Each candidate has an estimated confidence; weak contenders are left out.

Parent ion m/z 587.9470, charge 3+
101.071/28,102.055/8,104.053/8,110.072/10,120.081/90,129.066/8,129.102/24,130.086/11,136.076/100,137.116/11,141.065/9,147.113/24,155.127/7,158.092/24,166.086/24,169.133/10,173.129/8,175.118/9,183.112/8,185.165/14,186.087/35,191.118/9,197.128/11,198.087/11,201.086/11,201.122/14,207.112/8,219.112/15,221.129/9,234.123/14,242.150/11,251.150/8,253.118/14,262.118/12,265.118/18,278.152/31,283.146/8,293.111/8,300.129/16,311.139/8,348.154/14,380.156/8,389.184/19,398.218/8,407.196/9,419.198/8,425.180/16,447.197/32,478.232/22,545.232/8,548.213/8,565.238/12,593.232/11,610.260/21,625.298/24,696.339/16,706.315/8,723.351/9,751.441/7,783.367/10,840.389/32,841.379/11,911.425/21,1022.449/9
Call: NANFYLQAGSAFAEMK, probability 0.99
Mods: none
Molecular formula: C79H116N20O24S
Monoisotopic mass: 1760.8192 Da
Precursor mass error: -0.0 ppm
Bond coverage: 14 of 15
Protein match: Polyunsaturated fatty acid lipoxygenase ALOX15B (ALOX15B, O15296)
Position in protein: 181-196
Taxon: Homo sapiens
Assigned peaks:
101.071: immonium Q
102.055: immonium E
104.053: immonium M
120.081: immonium F
129.066: internal-AG
129.102: y1-H2O
130.086: y1-NH3
136.076: immonium Y
147.113: y1
158.092: a2
186.087: b2
191.118: internal-AF-CO
201.086: internal-AE
219.112: internal-AF
234.123: internal-NF-CO
242.150: internal-LQ
262.118: internal-NF
278.152: y2
300.129: b3
311.139: internal-FY
348.154: internal-FAE
389.184: y3-H2O
407.196: y3
425.180: internal-NFY
447.197: b4
478.232: y4
593.232: b5-NH3
610.260: b5
625.298: y5
696.339: y6
706.315: b6-NH3
723.351: b6
783.367: y7
840.389: y8
911.425: y9
1022.449: y10-NH3

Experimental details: Source organism: Homo sapiens. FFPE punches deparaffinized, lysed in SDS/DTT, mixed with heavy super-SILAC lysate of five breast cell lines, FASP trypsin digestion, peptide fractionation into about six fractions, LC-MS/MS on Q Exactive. The digest was prepared with trypsin. Fragmentation was done with HCD.